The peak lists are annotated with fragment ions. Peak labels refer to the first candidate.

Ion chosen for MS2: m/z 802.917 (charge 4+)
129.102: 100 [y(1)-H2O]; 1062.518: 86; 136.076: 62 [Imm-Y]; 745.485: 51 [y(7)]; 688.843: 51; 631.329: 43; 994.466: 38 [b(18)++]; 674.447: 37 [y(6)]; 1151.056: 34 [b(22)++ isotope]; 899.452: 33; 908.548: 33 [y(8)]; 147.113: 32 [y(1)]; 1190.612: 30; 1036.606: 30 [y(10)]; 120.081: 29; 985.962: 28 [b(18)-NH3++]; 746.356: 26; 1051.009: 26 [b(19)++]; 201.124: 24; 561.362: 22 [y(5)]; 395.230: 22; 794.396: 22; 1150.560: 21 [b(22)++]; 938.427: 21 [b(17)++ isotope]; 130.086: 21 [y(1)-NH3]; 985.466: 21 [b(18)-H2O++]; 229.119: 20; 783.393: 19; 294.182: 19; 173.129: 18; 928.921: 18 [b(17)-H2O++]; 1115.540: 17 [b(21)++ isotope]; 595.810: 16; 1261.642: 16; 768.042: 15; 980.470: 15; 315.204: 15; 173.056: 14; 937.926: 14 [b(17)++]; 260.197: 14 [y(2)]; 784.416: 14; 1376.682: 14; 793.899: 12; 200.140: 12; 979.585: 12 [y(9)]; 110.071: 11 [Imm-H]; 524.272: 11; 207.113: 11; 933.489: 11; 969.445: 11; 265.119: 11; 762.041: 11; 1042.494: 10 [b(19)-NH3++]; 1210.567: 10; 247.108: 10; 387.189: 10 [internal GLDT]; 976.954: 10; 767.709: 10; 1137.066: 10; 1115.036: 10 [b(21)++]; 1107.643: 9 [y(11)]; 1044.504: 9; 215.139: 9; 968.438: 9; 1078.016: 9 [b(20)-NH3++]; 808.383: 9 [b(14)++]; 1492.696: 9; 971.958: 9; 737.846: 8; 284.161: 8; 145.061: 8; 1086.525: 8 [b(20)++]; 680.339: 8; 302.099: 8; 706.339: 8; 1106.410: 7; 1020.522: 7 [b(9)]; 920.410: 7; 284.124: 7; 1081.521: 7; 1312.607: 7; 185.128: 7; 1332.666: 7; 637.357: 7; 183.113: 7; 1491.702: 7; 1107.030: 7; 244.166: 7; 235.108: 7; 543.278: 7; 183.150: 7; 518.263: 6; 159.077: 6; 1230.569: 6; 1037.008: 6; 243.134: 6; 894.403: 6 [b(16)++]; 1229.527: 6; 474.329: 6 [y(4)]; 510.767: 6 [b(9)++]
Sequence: KIHQNNGLDTENNHN[Deamidated]GSLLAGAYAISTLIK selected as M+1 (strong, 85%); else KIHQNNGLDTEN[Deamidated]NHNGSLLAGAYAISTLIK selected as M+1 (very weak, 5%)
Formula: C138H223N41O47 | Theoretical neutral mass: 3206.6320 Da | Matched intensity: 45%

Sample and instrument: Taxonomy: Borreliella burgdorferi. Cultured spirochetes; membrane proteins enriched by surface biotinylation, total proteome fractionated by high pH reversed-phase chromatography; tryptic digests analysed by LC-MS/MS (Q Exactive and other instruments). Recorded for this sample: run type: fraction series; strain: B31-5A4; extract: total proteome, high pH reversed-phase fractionation; fraction: fraction 14.